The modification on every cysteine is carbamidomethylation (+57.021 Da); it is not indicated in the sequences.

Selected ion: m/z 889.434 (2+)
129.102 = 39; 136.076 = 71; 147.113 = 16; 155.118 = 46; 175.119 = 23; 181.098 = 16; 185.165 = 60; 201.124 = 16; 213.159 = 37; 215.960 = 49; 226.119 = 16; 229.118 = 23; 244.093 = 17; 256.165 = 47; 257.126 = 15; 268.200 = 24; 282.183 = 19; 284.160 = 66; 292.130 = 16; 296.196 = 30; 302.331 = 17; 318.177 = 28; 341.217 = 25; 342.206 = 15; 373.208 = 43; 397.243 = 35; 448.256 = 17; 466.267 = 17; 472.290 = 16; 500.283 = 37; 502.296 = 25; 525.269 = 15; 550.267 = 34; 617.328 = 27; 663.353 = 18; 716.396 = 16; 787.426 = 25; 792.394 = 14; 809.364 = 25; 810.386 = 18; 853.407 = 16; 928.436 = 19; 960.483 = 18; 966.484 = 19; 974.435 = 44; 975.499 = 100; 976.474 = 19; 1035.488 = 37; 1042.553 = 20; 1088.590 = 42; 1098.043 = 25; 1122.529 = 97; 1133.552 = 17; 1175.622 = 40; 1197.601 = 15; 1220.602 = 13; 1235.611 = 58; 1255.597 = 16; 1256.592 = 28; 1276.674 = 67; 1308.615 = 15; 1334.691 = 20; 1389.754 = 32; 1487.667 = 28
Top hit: LGEGSVISGWEIGASGMK - 90%
Matched intensity: 18%; Bond coverage: 8 of 17; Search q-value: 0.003; Species: Giardia duodenalis; Order not fixed by the main ion series: L1-S5, G9-W10, G13-M17
Peak labels: {"147.113": "y1", "550.267": "y6", "663.353": "y7", "792.394": "y8", "1035.488": "y10", "1122.529": "y11", "1235.611": "y12", "1334.691": "y13", "129.102": "y1-H2O", "525.269": "b6-H2O"}

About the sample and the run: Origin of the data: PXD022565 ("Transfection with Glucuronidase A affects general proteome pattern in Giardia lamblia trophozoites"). The material is from Giardia duodenalis assemblage B. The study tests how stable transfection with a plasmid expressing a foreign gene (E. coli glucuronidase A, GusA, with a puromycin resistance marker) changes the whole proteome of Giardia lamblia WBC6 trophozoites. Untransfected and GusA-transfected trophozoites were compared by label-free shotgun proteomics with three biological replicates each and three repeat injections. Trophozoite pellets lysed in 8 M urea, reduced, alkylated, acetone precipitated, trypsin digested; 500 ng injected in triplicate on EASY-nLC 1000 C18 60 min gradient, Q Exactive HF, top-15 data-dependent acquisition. Recorded for this sample: strain: WBC6; material: trophozoites; genotype: wild type (untransfected); medium: modified TYI-S-33. Proteins were cut into peptides with trypsin. Fragmentation: HCD; instrument: Q Exactive HF.